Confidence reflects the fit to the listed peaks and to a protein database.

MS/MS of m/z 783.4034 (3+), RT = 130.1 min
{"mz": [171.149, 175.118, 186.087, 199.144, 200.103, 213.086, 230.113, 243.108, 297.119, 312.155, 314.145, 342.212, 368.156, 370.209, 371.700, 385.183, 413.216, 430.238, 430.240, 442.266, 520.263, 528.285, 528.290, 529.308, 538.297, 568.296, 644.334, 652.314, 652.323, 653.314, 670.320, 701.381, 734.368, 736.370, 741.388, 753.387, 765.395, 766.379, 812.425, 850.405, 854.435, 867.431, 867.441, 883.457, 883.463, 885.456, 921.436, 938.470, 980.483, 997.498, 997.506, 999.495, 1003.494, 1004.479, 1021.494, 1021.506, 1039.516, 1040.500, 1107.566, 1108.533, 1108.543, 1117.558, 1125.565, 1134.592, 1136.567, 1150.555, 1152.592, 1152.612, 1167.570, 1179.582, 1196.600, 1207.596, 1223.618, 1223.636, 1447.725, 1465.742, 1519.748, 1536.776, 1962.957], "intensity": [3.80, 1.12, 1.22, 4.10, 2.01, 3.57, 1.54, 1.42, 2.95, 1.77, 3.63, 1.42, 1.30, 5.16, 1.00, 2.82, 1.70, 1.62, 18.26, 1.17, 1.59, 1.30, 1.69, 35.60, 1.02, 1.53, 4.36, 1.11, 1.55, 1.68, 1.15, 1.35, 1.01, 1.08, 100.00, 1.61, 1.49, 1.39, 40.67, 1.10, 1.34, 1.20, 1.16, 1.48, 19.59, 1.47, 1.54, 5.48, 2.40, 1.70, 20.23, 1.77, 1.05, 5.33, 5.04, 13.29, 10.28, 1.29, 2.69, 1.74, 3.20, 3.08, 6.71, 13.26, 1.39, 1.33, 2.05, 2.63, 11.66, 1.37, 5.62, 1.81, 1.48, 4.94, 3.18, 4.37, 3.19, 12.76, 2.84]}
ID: VVGNPANTNATIAQNAAPDVPASR, confident, 99%
Modified residues: none; Precursor error: +0.1 ppm; Explained intensity: 82%; Bonds covered: 17 of 23; Termini: one end was not made by the enzyme
Peaks accounted for:
741.388 → y7
812.425 → y8
529.308 → y5
997.506 → y10
883.463 → y9
430.240 → y4
1021.506 → b11-18
1134.592 → b12-18
1536.776 → b16
1039.516 → b11
1125.565 → y11
1196.600 → y12
938.470 → b10
370.209 → b4
1223.636 → b13
1465.742 → b15
644.334 → y6
199.144 → b2
171.149 → a2
314.145 → int AQN
213.086 → int PD
1108.543 → y11-17
1519.748 → b16-17
1447.725 → b15-18
385.183 → int AQNA
980.483 → y10-17
1152.592 → b12
200.103 → int AQ
312.155 → int PDV
413.216 → y4-17
753.387 → b8
921.436 → b10-17
342.212 → a4
243.108 → int QN
1179.582 → y12-17
186.087 → int AN
867.431 → b9
175.118 → y1
850.405 → b9-17
538.297 → b6

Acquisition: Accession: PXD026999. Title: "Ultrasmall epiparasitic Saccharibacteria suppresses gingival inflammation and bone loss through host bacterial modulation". Biological source: Schaalia odontolytica. Recorded for this sample: material: cell wall; medium: brain heart infusion (BHI) broth; time: 24 h growth; extract: mutanolysin-released cell wall proteins. The sample was digested using trypsin. The experiment used Orbitrap Fusion as its mass spectrometer.